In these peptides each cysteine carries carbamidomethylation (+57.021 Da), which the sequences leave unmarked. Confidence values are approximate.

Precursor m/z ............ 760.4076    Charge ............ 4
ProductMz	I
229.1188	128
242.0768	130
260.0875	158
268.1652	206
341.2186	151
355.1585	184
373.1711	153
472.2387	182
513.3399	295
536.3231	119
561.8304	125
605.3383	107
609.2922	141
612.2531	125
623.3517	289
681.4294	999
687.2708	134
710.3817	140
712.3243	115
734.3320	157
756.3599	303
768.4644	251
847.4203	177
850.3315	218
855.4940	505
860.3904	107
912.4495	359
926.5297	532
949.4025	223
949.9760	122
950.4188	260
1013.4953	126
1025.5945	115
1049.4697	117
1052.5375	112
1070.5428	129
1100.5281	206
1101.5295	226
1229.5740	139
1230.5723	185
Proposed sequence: N(deam)GSLVDFITSTASPKPAAASPVASSPAPVAVK (confidence 90%)
PTMs: deamidation on N1
Monoisotopic mass: 3037.5972 Da
Mass error: +1.4 ppm
Share of listed intensity explained: 54%
Bonds covered: 12 of 31
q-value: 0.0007
Species: Ectocarpus siliculosus
Precursor neutral mass: 3037.601 Da
Residues the ladder does not order: N1-S3, D6-F7, T9-S20, P26-A27, P28-K32
Fragment annotation: 681.4294 [y7] | 926.5297 [y10] | 855.4940 [y9] | 513.3399 [y5] | 768.4644 [y8] | 268.1652 [internal-PVA] | 355.1585 [b4-H2O] | 472.2387 [b5] | 847.4203 [b8] | 260.0875 [b3] | 734.3320 [b7] | 373.1711 [b4] | 341.2186 [y7²⁺] | 242.0768 [b3-H2O] | 561.8304 [y12²⁺] | 949.9760 [b20-H2O²⁺] | 536.3231 [internal-PKPAAA] | 1025.5945 [y11]

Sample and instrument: Biological source: Ectocarpus siliculosus. Sample conditions: strain: Ec32; material: histones from isolated nuclei; extract: acid-extracted histones, SDS-PAGE gel band, protease digest. The peptides result from digestion with trypsin. The instrument in this experiment was Q Exactive HF-X; ions were fragmented by HCD.